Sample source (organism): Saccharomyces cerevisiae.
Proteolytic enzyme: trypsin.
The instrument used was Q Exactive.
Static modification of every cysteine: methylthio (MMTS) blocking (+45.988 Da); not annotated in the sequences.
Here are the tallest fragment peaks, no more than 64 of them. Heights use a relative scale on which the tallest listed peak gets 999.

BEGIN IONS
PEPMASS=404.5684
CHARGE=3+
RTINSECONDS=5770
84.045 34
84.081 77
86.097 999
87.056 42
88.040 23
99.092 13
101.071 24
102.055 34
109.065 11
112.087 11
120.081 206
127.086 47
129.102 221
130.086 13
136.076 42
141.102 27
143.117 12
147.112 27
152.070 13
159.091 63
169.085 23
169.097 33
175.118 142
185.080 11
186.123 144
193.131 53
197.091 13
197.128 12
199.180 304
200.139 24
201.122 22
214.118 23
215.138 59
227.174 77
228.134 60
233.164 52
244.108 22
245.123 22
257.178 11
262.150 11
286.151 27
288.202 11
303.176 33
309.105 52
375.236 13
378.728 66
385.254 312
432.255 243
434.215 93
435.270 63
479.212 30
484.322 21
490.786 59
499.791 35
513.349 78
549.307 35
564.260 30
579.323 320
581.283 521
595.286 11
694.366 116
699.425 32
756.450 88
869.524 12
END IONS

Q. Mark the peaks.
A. y1 at 175.12, y2 at 288.20, y3 at 385.25, y3^2+ at 193.13, y4 at 513.35, y4^2+ at 257.18, y5 at 699.43, y6 at 756.45, y6^2+ at 378.73, y7^2+ at 435.27, y8^2+ at 499.79, b2 at 214.12, y8-H2O^2+ at 490.79, b2-NH3 at 197.09, a1 at 87.06, a2 at 186.12, int GW at 244.11, E-H2O immonium at 84.05, K-NH3 immonium at 84.08, L/I immonium at 86.10, E immonium at 102.06, R-NH3 immonium at 112.09, W immonium at 159.09

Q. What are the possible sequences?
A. NVELGWKPLR (99%)

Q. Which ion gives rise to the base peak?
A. The peak at m/z 86.097 is assigned to L/I immonium, which represents the immonium ion of leucine or isoleucine.

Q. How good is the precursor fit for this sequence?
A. With a calculated m/z of 404.5680, the error comes to +0.9 ppm.

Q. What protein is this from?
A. Pre-mRNA-splicing factor SNU114 (SNU114, P36048), residues 167 to 176.

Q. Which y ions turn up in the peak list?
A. y1, y2, y3, y4, y5, y6, y7 and y8.